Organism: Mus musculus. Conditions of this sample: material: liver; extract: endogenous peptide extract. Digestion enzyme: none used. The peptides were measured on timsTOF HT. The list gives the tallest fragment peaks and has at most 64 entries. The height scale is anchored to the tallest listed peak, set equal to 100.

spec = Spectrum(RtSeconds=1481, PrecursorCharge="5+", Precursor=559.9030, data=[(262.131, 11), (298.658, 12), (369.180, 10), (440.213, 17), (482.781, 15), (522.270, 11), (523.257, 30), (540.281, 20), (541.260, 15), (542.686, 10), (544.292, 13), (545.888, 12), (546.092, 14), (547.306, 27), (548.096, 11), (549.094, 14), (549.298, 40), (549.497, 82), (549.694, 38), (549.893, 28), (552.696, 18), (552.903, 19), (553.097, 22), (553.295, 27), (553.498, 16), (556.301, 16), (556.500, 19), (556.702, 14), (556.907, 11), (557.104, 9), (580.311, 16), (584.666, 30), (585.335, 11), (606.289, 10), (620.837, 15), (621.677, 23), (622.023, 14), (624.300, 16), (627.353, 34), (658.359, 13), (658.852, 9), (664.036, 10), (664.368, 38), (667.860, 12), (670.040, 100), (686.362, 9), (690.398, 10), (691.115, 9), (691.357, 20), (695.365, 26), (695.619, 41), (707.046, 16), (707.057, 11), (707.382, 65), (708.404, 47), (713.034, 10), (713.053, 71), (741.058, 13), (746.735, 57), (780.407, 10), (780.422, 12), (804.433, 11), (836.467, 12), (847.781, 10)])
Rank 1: QKEATTEQQLRELFEKQKFKSAQ
Reliability: near certain, 99%
Next best: none
Modified residues: none
Chemical formula: C122H199N35O40
Explained intensity: 41%
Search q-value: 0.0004
Residues the ladder does not order: Q1-A4, L10-L13, F19-Q23
Ions assigned: 369.180 -> b3-NH3, 440.213 -> b4-NH3, 482.781 -> y8^2+, 540.281 -> b5-H2O, 541.260 -> b5-NH3, 547.306 -> y9^2+, 556.301 -> prec-H2O^5+, 556.500 -> prec-NH3^5+, 556.702 -> prec-NH3^5+ isotope, 556.907 -> prec-NH3^5+ 2nd isotope, 557.104 -> prec-NH3^5+ 3rd isotope, 580.311 -> y5, 584.666 -> y14^3+, 620.837 -> y10^2+, 627.353 -> y15^3+, 670.040 -> y16^3+, 690.398 -> y6-H2O, 708.404 -> y6, 713.053 -> y17^3+, 746.735 -> y18^3+, 780.422 -> y19^3+, 836.467 -> y7